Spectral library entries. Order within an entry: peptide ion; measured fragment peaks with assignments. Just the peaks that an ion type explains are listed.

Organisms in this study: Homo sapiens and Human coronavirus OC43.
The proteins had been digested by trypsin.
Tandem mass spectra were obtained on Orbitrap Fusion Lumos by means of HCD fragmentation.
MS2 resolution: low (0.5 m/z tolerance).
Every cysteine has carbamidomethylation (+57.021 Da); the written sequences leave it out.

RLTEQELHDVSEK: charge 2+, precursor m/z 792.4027
<pre>
147.1:0.094 y1,
253.1:0.094 b2-NH3,
258.1:0.068 y2-H2O,
276.2:0.067 y2,
345.2:0.024 y3-H2O,
363.2:0.259 y3,
462.2:0.256 y4,
500.3:0.062 b4,
504.3:0.181 b8++,
561.8:1.000 b9++,
577.2:0.131 y5,
628.3:0.039 b5,
645.8:0.188 b11-H2O++,
654.9:0.254 b11++,
705.3:0.042 y12-H2O++,
710.4:0.179 b12-H2O++,
714.3:0.094 y6,
719.2:0.137 b12++,
757.4:0.174 b6,
758.4:0.026 b6 13C,
783.4:0.323 precursor-H2O++,
842.4:0.082 a7,
870.3:0.194 b7,
871.3:0.063 b7 13C,
979.4:0.075 a8,
1007.7:0.209 b8,
1105.6:0.031 b9-NH3,
1122.5:0.394 b9,
1123.6:0.061 b9 13C,
1221.7:0.165 b10,
1290.6:0.027 b11-H2O,
1437.6:0.030 b12,
1438.6:0.024 b12 13C
</pre>
Reliability: 99%

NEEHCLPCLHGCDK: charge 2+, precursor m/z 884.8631
<pre>
244.1:0.101 b2,
262.2:0.047 y2,
373.0:0.074 b3,
422.1:0.057 y3,
479.2:0.495 y4,
480.2:0.050 y4 13C,
482.1:0.083 a4,
493.1:0.048 b4-NH3,
510.2:0.205 b4,
616.2:0.295 y5,
617.2:0.048 y5 13C,
642.2:0.126 a5,
653.1:0.076 b5-NH3,
670.2:0.420 b5,
698.9:0.545 y11++,
729.2:0.087 y6,
754.4:0.119 b12++ or y12-H2O++,
755.2:0.125 a6,
763.4:0.137 y12++,
766.2:0.073 b6-NH3,
783.2:0.397 b6,
812.0:0.200 b13++,
889.2:0.055 y7,
986.3:1.000 y8,
987.2:0.262 y8 13C,
1099.5:0.314 y9,
1100.6:0.126 y9 13C,
1153.4:0.132 b9,
1154.5:0.055 b9 13C,
1259.6:0.386 y10,
1260.5:0.153 y10 13C,
1290.5:0.095 b10,
1291.5:0.068 b10 13C,
1396.7:0.161 y11,
1397.8:0.070 y11 13C
</pre>
Reliability: 99%

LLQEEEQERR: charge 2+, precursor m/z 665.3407
<pre>
175.1:0.943 y1,
199.3:0.515 a2,
227.2:0.228 b2,
331.3:0.599 y2,
355.2:0.145 b3,
359.2:0.188 y5++,
423.6:0.646 y6++,
552.4:0.546 y8++,
588.3:0.176 y4,
608.9:0.467 y9++,
656.7:1.000 precursor-H2O++,
717.3:0.168 y5,
958.5:0.537 y7-NH3,
999.6:0.230 b8,
1155.5:0.156 b9
</pre>
Reliability: 99%

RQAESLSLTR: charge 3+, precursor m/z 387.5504
<pre>
129.1:0.205 a1,
157.1:1.000 y1-H2O,
175.1:0.336 y1,
243.1:0.128 b4++,
258.2:0.161 y2-H2O,
276.1:0.167 y2,
285.1:0.060 b2,
286.4:0.108 y5-H2O++ or b5++,
295.5:0.088 y5++,
328.2:0.053 a3,
476.3:0.446 y4,
477.3:0.106 y4 13C,
485.2:0.048 b4,
572.2:0.085 b5,
589.2:0.839 y5,
590.2:0.369 y5 13C
</pre>
Reliability: 99%

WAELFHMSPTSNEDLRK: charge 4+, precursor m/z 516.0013
<pre>
159.1:1.000 immonium W,
230.2:0.080 a2,
240.2:0.230 b2-H2O,
258.2:0.097 b2,
369.2:0.135 b3-H2O,
387.2:0.150 b3,
416.3:0.118 y3,
501.7:0.373 b8++,
530.1:0.153 y9++,
531.2:0.182 y4,
602.1:0.116 y15+++,
625.9:0.248 y16+++,
660.2:0.109 y5,
708.1:0.093 y12++,
774.4:0.102 y6,
781.5:0.076 y13++,
861.4:0.099 y7
</pre>
Reliability: 99%